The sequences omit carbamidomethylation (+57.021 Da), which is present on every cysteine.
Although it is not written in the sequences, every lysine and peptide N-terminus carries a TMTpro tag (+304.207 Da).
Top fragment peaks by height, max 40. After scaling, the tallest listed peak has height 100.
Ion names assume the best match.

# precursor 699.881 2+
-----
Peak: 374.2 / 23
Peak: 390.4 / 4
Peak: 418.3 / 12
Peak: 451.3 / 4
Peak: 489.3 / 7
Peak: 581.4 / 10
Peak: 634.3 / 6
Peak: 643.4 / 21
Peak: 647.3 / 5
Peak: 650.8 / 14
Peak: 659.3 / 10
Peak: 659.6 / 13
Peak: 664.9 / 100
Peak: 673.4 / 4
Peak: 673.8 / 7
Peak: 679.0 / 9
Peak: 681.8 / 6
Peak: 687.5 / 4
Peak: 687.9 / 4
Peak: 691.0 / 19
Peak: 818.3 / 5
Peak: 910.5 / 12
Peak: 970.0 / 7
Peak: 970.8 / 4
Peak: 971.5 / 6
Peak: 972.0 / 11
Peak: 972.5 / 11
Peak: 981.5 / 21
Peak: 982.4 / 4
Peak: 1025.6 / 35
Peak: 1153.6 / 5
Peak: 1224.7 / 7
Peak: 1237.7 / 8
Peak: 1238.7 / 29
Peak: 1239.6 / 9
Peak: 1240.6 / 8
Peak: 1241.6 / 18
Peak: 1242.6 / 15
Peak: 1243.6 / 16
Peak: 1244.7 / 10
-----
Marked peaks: 374.2 y3 +QAR | 489.3 y4 +D | 818.3 y7 +LSE | 981.5 y8 +Y | 418.3 b1 +L | 581.4 b2 +Y | 910.5 b5 +LSE | 1025.6 b6 +D | 1153.6 b7 +Q | 1224.7 b8 +A | 390.4 a1 | 691.0 parent-H2O^2+ | 982.4 y8 13C
Putative peptide: LYLSEDQAR (confidence 99%)
PTMs: only the fixed ones | Backbone bonds with an ion: 6 of 8 | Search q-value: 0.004 | From protein: Multifunctional 2-oxoglutarate metabolism enzyme (KY5_5413c, A0A291QFE9) | Position in protein: 965-973 | Neutral mass: 1397.747 Da | Cleavage: one end was not made by the enzyme

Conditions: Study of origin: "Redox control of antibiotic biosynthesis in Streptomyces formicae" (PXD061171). organism=Streptomyces formicae. Sample details: material: whole-cell biomass; medium: SFM agar; time: 5 days growth. The protease used was trypsin. Instrument = Orbitrap Eclipse; fragmentation = CID. Expect fragment mass errors of up to 0.5 m/z.